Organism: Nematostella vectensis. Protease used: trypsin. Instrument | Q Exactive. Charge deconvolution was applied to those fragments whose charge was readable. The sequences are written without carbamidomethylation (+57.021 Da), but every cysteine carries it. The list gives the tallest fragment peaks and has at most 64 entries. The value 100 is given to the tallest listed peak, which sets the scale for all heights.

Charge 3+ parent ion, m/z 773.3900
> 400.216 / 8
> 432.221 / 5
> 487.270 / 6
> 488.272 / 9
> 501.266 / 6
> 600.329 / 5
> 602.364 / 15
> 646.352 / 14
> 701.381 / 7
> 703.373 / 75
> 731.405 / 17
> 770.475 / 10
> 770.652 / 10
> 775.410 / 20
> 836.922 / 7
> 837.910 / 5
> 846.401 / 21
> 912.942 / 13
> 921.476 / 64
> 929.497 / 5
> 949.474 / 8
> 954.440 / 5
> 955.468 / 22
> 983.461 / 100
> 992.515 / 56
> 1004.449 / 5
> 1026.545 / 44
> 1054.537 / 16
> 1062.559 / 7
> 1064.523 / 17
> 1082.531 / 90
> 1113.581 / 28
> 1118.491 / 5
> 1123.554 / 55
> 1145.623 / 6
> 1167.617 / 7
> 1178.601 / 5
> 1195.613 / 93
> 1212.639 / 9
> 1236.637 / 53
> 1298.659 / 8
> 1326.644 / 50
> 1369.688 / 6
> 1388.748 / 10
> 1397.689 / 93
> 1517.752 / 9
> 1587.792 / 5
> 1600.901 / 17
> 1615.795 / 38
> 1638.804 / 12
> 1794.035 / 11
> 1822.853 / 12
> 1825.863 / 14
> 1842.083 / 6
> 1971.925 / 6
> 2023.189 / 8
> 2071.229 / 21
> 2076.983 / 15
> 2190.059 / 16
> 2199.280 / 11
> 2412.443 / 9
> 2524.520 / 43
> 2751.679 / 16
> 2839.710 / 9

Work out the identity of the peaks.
{"432.22": "y4+", "646.35": "y6+", "703.37": "y7+", "846.40": "b7+", "921.48": "y9+", "955.47": "a8+", "983.46": "b8+", "992.52": "y10+", "1054.54": "a9+", "1064.52": "b9-H2O+", "1082.53": "b9+", "1123.55": "y11+", "1167.62": "a10+", "1195.61": "b10+", "1236.64": "y12+", "1298.66": "a11+", "1326.64": "b11+", "1369.69": "a12+", "1397.69": "b12+", "1587.79": "y15+", "1615.80": "b14+", "2076.98": "y19+", "2190.06": "y20+"}

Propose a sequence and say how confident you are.
KICTLDDHVLMAFAGLTADAR
Probability: 99%
Not ruled out: none found

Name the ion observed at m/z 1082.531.
m/z 1082.531 is identified as b9+, representing the first 9 residues (KICTLDDHV), charge 1+.

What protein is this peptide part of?
Proteasome subunit alpha type (NEMVEDRAFT_v1g179894, A7RMQ8), residues 63 to 83.

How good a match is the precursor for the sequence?
The calculated m/z is 773.3926, so the error is -3.3 ppm.

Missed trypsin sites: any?
1, after K1.